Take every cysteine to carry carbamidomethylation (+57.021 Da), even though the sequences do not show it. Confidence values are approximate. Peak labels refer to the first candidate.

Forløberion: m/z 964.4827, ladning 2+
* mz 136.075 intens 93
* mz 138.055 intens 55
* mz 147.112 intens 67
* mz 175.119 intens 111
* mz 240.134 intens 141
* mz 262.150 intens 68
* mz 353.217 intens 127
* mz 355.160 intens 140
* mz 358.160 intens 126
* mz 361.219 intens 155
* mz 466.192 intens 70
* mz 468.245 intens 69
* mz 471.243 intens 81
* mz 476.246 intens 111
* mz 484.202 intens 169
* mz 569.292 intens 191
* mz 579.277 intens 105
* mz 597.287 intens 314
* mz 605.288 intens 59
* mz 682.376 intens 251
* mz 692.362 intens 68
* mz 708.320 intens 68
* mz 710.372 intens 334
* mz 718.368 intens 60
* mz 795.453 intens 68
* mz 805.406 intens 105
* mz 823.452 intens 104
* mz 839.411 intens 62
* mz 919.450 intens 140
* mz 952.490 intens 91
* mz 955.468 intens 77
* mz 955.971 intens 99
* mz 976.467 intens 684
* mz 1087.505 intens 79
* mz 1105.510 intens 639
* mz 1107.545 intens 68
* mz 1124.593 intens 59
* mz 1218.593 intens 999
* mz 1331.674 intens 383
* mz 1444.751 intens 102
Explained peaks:
175.119  y1 +R
262.150  y2 +S
361.219  y3 +V
476.246  y4 +D
605.288  y5 +E
718.368  y6 +L
805.406  y7 +S
919.450  y8 +N
976.467  y9 +G
1105.510  y10 +E
1218.593  y11 +L
1331.674  y12 +I
1444.751  y13 +L
240.134  b2 +(pyro)-QK
355.160  b3 +D
484.202  b4 +E
597.287  b5 +L
710.372  b6 +I
823.452  b7 +L
952.490  b8 +E
1087.505  y10-H2O
466.192  b4-H2O
579.277  b5-H2O
692.362  b6-H2O
569.292  a5
682.376  a6
955.468  precursor-H2O(2+)
955.971  precursor-NH3(2+)
358.160  internal-DEL
471.243  internal-DELI
Proposed sequence: (pyro)-QKDELILEGNSLEDVSR
Match confidence: confident
Modifications: cyclisation to pyroglutamate on the N-terminus; Calculated mass: 1926.9535 Da; Explained intensity: 89%; Cleavages seen: 15 of 16; Protein match: Large ribosomal subunit protein uL6 (A0A7M7TBN8); Position in protein: 138-154; Organism: Nasonia vitripennis; Neutral mass: 1926.951 Da

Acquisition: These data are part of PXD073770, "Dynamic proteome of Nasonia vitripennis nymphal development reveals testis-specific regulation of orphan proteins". The sample originates from Nasonia vitripennis. Enzyme used for proteolysis: trypsin. Instrument = Q Exactive HF.